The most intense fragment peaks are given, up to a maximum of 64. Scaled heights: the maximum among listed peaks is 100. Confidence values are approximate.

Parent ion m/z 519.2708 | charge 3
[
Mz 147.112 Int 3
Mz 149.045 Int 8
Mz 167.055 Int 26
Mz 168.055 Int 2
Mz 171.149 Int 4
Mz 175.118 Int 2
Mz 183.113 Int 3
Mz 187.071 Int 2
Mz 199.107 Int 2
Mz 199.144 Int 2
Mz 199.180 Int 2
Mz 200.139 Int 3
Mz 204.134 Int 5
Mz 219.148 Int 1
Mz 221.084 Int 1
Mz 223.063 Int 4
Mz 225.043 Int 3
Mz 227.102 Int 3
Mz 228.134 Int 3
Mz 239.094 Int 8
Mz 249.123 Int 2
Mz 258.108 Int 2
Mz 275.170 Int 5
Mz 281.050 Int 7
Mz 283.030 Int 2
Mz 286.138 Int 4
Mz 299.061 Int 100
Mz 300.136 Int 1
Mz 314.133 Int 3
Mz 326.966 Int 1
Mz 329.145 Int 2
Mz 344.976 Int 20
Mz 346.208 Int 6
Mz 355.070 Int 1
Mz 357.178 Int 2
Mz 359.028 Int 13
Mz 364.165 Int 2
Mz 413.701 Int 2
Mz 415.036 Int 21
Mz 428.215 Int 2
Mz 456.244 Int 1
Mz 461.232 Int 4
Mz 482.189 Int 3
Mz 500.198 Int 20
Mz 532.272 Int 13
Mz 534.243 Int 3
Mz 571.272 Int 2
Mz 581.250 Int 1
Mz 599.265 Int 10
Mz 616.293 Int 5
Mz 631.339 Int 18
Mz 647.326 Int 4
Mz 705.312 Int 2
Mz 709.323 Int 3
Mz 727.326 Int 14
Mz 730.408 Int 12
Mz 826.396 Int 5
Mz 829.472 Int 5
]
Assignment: PESGEVQVVVADAAGK - 99%
Mods: none
Precursor error: +1.0 ppm
Intensity explained: 35%
Cleavages seen: 13 of 15
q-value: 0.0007
From protein: Protein translocase subunit SecD (secD, Q6MKZ2)
Organism: Bdellovibrio bacteriovorus
Measured neutral mass: 1554.791 Da
Explained peaks:
147.112: y1
204.134: y2
275.170: y3
346.208: y4
461.232: y5
532.272: y6
631.339: y7
730.408: y8
829.472: y9
227.102: b2
314.133: b3
500.198: b5
599.265: b6
727.326: b7
826.396: b8
482.189: b5-H2O
581.250: b6-H2O
199.107: a2
286.138: a3
571.272: a6
258.108: internal-ADA
329.145: internal-ADAA
357.178: internal-EVQ
456.244: internal-EVQV

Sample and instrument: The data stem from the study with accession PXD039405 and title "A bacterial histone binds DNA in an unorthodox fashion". Conditions of this sample: organism: Bdellovibrio bacteriovorus; material: cells; extract: whole cell extract; method: Q Exactive, HCD, 120 min gradient. Cleaved with trypsin. Fragmentation | HCD.